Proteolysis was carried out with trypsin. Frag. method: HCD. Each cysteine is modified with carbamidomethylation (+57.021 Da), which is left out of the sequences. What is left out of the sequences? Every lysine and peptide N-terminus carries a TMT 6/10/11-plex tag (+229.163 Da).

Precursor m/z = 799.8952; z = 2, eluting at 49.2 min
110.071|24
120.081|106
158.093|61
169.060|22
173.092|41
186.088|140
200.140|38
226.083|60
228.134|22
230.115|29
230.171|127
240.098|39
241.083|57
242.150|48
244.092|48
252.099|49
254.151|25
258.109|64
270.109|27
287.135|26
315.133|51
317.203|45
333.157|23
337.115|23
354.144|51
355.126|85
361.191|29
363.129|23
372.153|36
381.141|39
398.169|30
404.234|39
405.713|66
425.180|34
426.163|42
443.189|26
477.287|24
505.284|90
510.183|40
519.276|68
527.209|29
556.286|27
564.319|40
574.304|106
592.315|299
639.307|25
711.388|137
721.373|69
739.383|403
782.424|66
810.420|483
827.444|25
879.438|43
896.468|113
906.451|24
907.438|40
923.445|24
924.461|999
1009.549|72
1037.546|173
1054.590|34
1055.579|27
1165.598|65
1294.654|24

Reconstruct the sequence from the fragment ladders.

From precursor m/z 799.8952 and charge 2+, the neutral mass comes to 1597.776 Da.

b fragments, read from the N-terminus, starting with one proton (1.007):
b1 317.203: +316.196 = S with the terminal +229.16
b2 404.234: +87.031 = S
b3 505.284: +101.050 = T
b4 592.315: +87.031 = S
b5 739.383: +147.068 = F
b6 810.420: +71.037 = A
b7 924.461: +114.041 = N
b8 1037.546: +113.085 = L/I
b9 1165.598: +128.052 = Q
b10 1294.654: +129.056 = E
End of the b ladder to MH+ - H2O: 286.12 = an unresolved gap

From these steps alone: SSTSFANLQE<gap 286.12>. Any L could be I.

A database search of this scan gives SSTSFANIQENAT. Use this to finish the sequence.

Gap 286.12 -> NAT (286.128)
The peptide's calculated mass is 1597.779 Da.

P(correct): 0.99
Peak identities:
| m/z | ion |
|---|---|
| 120.081 | immonium F |
| 158.093 | internal AN-CO |
| 173.092 | y2-H2O |
| 186.088 | internal AN |
| 200.140 | internal NI-CO |
| 226.083 | internal EN-H2O |
| 228.134 | internal NI |
| 230.115 | internal QE-CO |
| 230.171 | tag ion |
| 240.098 | internal QE-H2O |
| 242.150 | internal IQ |
| 244.092 | internal EN |
| 258.109 | internal QE |
| 287.135 | y3-H2O |
| 315.133 | internal ENA |
| 317.203 | b1 |
| 333.157 | internal FAN |
| 354.144 | internal QEN-H2O |
| 372.153 | internal QEN |
| 404.234 | b2 |
| 443.189 | internal QENA |
| 477.287 | a3 |
| 505.284 | b3 |
| 564.319 | a4 |
| 574.304 | b4-H2O |
| 592.315 | b4 |
| 711.388 | a5 |
| 721.373 | b5-H2O |
| 739.383 | b5 |
| 782.424 | a6 |
| 810.420 | b6 |
| 896.468 | a7 |
| 906.451 | b7-H2O |
| 907.438 | b7-NH3 |
| 924.461 | b7 |
| 1009.549 | a8 |
| 1037.546 | b8 |
| 1165.598 | b9 |
| 1294.654 | b10 |